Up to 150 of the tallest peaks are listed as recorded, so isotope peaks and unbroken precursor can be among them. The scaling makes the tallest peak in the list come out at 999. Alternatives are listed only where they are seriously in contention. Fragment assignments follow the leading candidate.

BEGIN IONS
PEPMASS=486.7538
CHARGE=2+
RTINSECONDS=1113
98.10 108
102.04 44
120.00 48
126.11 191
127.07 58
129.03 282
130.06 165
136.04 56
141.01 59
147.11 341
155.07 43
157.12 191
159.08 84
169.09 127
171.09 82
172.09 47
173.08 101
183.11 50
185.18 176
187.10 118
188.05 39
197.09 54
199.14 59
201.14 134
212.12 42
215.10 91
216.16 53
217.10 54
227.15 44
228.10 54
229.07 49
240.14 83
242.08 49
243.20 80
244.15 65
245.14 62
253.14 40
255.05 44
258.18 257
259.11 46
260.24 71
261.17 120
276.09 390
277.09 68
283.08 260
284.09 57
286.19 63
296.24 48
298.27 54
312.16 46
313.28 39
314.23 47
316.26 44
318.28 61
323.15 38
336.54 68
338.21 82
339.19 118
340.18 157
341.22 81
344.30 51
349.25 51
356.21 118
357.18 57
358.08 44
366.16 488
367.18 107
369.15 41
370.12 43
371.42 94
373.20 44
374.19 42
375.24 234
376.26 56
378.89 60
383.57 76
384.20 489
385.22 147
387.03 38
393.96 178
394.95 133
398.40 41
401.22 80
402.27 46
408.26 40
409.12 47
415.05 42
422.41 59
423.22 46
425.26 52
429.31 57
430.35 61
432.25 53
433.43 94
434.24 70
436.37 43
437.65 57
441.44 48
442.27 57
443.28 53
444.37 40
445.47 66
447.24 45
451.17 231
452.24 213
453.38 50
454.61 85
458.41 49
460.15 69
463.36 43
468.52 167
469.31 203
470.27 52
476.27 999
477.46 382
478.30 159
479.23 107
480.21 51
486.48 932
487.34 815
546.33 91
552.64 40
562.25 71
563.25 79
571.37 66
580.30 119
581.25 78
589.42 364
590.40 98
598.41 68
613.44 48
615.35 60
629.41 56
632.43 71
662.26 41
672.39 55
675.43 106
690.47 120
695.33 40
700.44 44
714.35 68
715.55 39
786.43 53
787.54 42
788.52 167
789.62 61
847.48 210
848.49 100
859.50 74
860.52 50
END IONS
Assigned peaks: 476.27 [y4], 384.20 [b4], 366.16 [b4-H2O], 276.09 [y2], 477.46 [y4 iso1], 589.42 [y5], 147.11 [y1], 129.03 [y1-H2O], 283.08 [b3], 258.18 [y2-H2O], 375.24 [y3], 385.22 [b4 iso1], 169.09 [b2], 690.47 [y6], 580.30 [b6-H2O], 367.18 [b4-H2O iso1], 590.40 [y5 iso1], 571.37 [y5-H2O], 376.26 [y3 iso1], 672.39 [y6-H2O], 786.43 [y7-H2O]
Sequence: (-17.03)-QGNTLTVEK
Confidence in the match: 0.99
Runners-up: none
Calculated monoisotopic mass: 971.4924 Da
Taxon: Ruminiclostridium cellulolyticum
Observed mass: 971.493 Da
Stretches of unproven order: Q1-G2

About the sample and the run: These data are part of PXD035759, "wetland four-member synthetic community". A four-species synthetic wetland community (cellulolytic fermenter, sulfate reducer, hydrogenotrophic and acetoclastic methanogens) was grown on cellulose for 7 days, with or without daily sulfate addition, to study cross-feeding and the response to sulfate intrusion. Sample details: organism: Ruminiclostridium cellulolyticum + Desulfovibrio vulgaris + Methanospirillum hungatei + Methanosaeta concilii; strain: H10 + Hildenborough + JF-1 + GP6; material: cells (quad-culture cell pellet); medium: modified VM medium with 10 g/L cellulose. Cleavage enzyme: trypsin. Precursors were fragmented using HCD; instrument: LTQ Orbitrap Elite. MS2 resolution: low (0.5 m/z tolerance).